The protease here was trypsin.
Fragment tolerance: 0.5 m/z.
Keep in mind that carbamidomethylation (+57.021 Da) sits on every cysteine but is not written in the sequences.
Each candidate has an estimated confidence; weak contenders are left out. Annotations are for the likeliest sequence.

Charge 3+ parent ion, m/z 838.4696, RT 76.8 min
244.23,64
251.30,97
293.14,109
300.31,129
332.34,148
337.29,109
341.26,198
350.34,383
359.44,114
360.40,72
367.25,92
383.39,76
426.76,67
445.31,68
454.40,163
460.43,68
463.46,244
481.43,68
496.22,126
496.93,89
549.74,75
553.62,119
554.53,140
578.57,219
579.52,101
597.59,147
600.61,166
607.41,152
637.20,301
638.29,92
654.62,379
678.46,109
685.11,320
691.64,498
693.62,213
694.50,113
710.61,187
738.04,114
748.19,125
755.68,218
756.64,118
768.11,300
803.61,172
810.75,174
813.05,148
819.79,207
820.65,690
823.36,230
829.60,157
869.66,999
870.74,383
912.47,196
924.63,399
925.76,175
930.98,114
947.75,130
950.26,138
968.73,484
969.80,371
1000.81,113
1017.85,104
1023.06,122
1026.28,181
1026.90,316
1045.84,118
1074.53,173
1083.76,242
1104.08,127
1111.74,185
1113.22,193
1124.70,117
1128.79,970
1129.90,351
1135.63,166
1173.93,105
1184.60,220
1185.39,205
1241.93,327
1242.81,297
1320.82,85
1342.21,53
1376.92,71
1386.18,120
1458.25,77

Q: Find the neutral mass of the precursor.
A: First m/z − 1.00728, then × 3: 2512.387 Da.

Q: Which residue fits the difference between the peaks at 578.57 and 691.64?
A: A difference of 113.07 is observed; it matches leucine or isoleucine (L/I), residue mass 113.08.

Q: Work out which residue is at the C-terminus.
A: The residue is lysine (K).

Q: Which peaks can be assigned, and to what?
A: 359.44 y3, 553.62 y5, 654.62 y6, 755.68 y7, 869.66 y8, 968.73 y9, 1128.79 y10, 1241.93 y11, 912.47 y16²⁺, 1026.28 y18²⁺, 768.11 y20³⁺, 350.34 b3, 463.46 b4, 578.57 b5, 691.64 b6, 819.79 b7, 1045.84 b9, 637.20 b11²⁺, 693.62 b12²⁺, 823.36 b14²⁺, 930.98 b16²⁺, 1184.60 b21²⁺, 1111.74 y10-NH3, 332.34 b3-H2O, 1000.81 b18-H2O²⁺, 579.52 b5 13C, 756.64 y7 13C, 870.74 y8 13C, 969.80 y9 13C, 1129.90 y10 13C, 1242.81 y11 13C

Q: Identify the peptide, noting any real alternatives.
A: VLHLDLKPENILCVNTTGHLVK
Conf.: firm, 99%

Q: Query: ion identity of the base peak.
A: The ion y8 accounts for m/z 869.66: the last 8 residues (NTTGHLVK), charge 1+.

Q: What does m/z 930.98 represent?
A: The ion observed at m/z 930.98 is b16²⁺. It represents the first 16 residues (VLHLDLKPENILCVNT), charge 2+.